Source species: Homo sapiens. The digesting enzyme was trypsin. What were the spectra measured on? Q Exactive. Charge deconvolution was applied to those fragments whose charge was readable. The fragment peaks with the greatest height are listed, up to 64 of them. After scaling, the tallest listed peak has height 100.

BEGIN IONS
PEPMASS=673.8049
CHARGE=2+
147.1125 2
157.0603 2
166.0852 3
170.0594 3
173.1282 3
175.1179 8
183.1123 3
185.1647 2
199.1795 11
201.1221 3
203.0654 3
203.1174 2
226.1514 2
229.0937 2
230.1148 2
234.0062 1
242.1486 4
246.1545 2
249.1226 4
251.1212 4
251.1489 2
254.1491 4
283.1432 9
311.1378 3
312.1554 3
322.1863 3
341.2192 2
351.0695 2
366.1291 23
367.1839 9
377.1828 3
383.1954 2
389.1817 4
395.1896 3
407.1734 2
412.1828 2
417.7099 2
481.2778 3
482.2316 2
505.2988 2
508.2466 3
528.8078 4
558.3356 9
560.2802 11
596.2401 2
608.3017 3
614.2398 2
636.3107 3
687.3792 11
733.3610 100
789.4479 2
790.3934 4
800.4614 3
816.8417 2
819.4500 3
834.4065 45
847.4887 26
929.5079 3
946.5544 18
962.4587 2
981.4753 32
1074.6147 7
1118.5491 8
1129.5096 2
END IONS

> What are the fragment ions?
y1 +R	175.1179
y2 +F	322.1863
y4 +GE	508.2466
y5 +Q	636.3107
y6 +P	733.3610
y6^2	367.1839
y7 +T	834.4065
y7^2	417.7099
y8 +F	981.4753
b2 +SD	203.0654
b3 +Y	366.1291
b5 +FT	614.2398
y8-18^2	482.2316
b5-18	596.2401
internal FT	249.1226
internal YF-28	283.1432
internal YF	311.1378
internal YFT	412.1828

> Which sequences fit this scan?
#1 SDYFTPQGEFR (0.99)

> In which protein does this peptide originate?
Dolichyl-diphosphooligosaccharide--protein glycosyltransferase subunit STT3B (STT3B, Q8TCJ2), residues 693 to 703.

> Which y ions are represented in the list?
y1, y2, y4, y5, y6, y7 and y8.